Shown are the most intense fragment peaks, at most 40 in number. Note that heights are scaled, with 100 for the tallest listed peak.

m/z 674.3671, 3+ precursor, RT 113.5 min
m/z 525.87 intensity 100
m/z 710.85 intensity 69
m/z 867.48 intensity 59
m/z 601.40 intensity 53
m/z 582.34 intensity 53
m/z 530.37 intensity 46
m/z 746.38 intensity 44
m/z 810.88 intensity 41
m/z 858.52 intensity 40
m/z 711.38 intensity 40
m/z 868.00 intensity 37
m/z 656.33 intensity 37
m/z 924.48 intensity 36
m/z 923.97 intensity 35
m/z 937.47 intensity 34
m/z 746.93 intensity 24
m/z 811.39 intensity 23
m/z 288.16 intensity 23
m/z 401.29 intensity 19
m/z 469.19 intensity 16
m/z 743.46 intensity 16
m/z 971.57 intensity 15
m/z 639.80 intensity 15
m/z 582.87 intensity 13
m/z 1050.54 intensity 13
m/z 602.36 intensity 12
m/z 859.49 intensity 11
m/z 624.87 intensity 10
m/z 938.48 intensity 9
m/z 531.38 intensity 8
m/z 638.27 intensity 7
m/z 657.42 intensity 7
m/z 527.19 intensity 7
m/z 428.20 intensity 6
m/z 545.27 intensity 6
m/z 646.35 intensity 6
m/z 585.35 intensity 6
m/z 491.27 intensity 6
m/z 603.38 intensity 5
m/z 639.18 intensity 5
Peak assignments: y2 (288.16) | y3 (401.29) | y4 (530.37) | y5 (601.40) | y7 (743.46) | y8 (858.52) | y9 (971.57) | b1 (491.27) | b5 (937.47) | b6 (1050.54) | b7++ (582.34) | b8++ (639.80) | b10++ (710.85) | b11++ (746.38) | b12++ (810.88) | b13++ (867.48) | b14++ (924.48) | y4 M+1 (531.38) | y5 M+1 (602.36) | y8 M+1 (859.49) | b5 M+1 (938.48)
Best hit: [TMTpro]-WSTEEILDAAAELLR, secure, 99%
PTMs: a TMTpro tag on the N-terminus
Chemical formula: C84[13C]7H146N20[15N]2O29
Mass error: -0.3 ppm
Intensity explained: 61%
Precursor neutral mass: 2020.079 Da
Residues the ladder does not order: S2-E5

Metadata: Sample from Streptomyces formicae. Sample conditions: material: whole-cell biomass; medium: SFM agar; time: 5 days growth. Cleavage enzyme: trypsin. Data were collected with CID fragmentation on Orbitrap Eclipse. Low-resolution MS/MS; allow 0.5 m/z on fragment masses.